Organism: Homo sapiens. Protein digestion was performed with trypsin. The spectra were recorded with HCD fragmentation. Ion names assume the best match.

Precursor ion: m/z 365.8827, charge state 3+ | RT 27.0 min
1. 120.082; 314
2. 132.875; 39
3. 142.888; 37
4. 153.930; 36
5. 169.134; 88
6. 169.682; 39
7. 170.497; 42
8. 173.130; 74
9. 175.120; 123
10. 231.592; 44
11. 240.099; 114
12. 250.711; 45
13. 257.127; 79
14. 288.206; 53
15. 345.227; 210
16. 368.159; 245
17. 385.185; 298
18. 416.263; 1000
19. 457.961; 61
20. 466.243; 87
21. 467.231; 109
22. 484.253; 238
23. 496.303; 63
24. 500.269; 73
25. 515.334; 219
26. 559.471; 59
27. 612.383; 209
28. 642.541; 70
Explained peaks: [(175.120, "y1"), (288.206, "y2"), (345.227, "y3"), (416.263, "y4"), (515.334, "y5"), (612.383, "y6"), (257.127, "b2"), (385.185, "b3"), (484.253, "b4"), (240.099, "b2-NH3"), (368.159, "b3-NH3"), (466.243, "b4-H2O"), (467.231, "b4-NH3")]
Proposed sequence: QQQVPVAGIR (prob. 99%)
PTMs: none | Molecular formula: C47H82N16O14 | Calculated mass: 1094.6196 Da | Precursor mass error: +6.0 ppm | Share of listed intensity explained: 73% | Backbone bonds with an ion: 8 of 9